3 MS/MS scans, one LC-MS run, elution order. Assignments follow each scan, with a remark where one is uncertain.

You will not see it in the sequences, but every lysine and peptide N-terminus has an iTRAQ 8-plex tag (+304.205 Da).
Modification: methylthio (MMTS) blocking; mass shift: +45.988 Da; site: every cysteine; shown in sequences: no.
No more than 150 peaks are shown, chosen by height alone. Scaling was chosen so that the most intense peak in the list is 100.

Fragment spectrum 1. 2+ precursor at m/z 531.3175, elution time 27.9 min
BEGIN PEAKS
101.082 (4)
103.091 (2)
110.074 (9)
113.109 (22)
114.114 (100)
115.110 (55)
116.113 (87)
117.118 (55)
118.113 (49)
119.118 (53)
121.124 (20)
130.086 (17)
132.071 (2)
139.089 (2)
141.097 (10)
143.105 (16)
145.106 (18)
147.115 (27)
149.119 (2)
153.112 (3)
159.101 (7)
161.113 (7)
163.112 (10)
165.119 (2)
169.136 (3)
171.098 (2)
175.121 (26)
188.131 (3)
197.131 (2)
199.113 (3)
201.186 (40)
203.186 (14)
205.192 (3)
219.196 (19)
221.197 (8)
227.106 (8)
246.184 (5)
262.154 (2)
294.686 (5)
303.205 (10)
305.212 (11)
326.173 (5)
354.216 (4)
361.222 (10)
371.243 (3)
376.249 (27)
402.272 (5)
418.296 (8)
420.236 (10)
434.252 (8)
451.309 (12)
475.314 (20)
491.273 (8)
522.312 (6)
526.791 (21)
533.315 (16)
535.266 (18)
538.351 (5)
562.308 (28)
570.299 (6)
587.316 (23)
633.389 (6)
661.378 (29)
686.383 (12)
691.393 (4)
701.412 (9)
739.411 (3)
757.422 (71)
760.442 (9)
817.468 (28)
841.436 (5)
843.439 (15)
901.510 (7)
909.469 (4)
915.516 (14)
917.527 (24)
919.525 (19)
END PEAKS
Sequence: AVPEVSR 0.65
Ions assigned:
* 113.109 = tag reporter
* 114.114 = tag reporter
* 115.110 = tag reporter
* 116.113 = tag reporter
* 117.118 = tag reporter
* 118.113 = tag reporter
* 119.118 = tag reporter
* 175.121 = y1
* 262.154 = y2
* 305.212 = cleaved tag
* 361.222 = y3
* 376.249 = b1
* 475.314 = b2
* 522.312 = precursor-H2O²⁺
* 570.299 = y5-NH3
* 587.316 = y5
* 686.383 = y6
* 701.412 = b4

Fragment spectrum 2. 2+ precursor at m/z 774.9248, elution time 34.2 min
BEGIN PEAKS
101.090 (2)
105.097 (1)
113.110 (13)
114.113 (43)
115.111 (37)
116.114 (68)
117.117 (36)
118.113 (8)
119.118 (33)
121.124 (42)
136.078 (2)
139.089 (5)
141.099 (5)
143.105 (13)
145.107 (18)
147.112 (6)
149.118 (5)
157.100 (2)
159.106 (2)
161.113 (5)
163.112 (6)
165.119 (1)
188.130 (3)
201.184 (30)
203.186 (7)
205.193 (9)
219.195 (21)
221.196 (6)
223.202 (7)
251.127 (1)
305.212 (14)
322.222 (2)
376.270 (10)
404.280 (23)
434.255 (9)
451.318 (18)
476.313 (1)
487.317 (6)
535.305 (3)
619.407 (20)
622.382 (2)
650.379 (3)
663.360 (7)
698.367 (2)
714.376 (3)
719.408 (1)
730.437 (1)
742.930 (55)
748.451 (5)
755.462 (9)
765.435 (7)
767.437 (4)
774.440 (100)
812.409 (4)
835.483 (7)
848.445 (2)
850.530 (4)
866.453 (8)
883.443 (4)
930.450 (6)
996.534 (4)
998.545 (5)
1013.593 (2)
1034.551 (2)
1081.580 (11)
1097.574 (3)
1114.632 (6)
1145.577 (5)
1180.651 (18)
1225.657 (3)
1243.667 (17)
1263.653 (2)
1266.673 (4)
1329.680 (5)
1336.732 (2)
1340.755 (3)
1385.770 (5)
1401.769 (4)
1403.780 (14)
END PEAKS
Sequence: VM[Oxidation]YSEPAK 0.80
Ions assigned:
* 113.110 = tag reporter
* 114.113 = tag reporter
* 115.111 = tag reporter
* 116.114 = tag reporter
* 117.117 = tag reporter
* 118.113 = tag reporter
* 119.118 = tag reporter
* 136.078 = Imm-Y
* 305.212 = cleaved tag
* 404.280 = b1
* 451.318 = y1
* 487.317 = b2-CH4SO
* 619.407 = y3
* 650.379 = b3-CH4SO
* 714.376 = b3
* 730.437 = y4-H2O
* 742.930 = precursor-CH4SO²⁺
* 748.451 = y4
* 835.483 = y5
* 866.453 = b5-CH4SO
* 930.450 = b5
* 998.545 = y6
* 1034.551 = b7-CH4SO
* 1081.580 = y7-CH4SO
* 1145.577 = y7
Likely also present: ETYNAITK, charge 2, m/z 774.45; its peaks: b2 535.305, b3 698.367, b4 812.409, y5 850.530, b5 883.443, b6 996.534, y6 1013.593, b7 1097.574

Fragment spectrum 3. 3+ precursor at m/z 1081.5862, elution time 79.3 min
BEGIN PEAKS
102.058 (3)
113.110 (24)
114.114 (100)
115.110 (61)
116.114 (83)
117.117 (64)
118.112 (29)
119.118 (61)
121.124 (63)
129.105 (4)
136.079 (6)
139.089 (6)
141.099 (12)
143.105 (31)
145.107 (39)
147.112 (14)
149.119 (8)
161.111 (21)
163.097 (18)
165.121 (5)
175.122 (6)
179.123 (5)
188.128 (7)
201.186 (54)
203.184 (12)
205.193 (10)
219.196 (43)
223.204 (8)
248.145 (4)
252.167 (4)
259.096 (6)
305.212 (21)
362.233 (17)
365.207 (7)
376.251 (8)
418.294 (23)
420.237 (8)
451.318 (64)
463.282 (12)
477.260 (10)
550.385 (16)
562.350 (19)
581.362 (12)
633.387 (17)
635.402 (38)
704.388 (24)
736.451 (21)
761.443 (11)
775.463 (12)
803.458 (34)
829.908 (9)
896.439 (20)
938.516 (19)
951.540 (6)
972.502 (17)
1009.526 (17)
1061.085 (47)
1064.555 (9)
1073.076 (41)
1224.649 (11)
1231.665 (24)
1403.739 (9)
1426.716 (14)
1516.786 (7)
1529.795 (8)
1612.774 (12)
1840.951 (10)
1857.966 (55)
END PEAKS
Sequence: unassigned
Seems to contain ions of: GTVATGFTANSDGEVK, charge 2, m/z 1081.59; its peaks: y1 451.318, b2 463.282, y2 550.385, b3 562.350, b4 633.387, y4 736.451, b10 1224.649, b12 1426.716, b14 1612.774

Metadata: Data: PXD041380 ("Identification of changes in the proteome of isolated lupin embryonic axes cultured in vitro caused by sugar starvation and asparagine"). Organisms in this study: Lupinus albus and Lupinus mutabilis. Peptides were generated by digestion with trypsin. Acquisition instrument: Q Exactive.